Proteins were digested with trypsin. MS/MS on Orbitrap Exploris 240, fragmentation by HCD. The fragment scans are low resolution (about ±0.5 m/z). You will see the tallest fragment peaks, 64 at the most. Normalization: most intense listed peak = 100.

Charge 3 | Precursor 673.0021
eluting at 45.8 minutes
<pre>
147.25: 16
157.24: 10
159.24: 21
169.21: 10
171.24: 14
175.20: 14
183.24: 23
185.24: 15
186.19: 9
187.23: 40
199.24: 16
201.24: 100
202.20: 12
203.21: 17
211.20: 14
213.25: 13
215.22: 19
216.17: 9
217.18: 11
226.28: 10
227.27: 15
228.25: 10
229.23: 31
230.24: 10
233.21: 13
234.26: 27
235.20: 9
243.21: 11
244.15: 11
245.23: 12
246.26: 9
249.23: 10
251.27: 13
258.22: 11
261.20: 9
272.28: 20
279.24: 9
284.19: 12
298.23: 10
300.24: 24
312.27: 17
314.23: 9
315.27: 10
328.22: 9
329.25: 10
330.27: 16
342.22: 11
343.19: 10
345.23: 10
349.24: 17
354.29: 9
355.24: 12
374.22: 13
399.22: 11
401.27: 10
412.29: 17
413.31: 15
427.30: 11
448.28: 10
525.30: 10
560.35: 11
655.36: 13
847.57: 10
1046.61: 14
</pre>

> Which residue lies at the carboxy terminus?
K = lysine.

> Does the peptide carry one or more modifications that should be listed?
Modifications to report: none.

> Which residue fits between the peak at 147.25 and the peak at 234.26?
That is a gap of 87.01, so it matches serine (S) (residue mass 87.03).

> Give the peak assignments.
201.24 = a2 | 229.23 = b2 | 234.26 = y2 | 159.24 = Imm-W | 349.24 = y3 | 312.27 = b3-H2O | 330.27 = b3 | 147.25 = y1 | 211.20 = b2-H2O | 175.20 = y3^2 | 655.36 = b6 | 217.18 = y2-NH3 | 448.28 = y4

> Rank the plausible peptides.
* DITIDPITHDVYWVDSK 99%

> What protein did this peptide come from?
Low-density lipoprotein receptor-related protein 2 isoform X1 (LOC552358, A0A7M7MMM4), residues 2246 to 2262.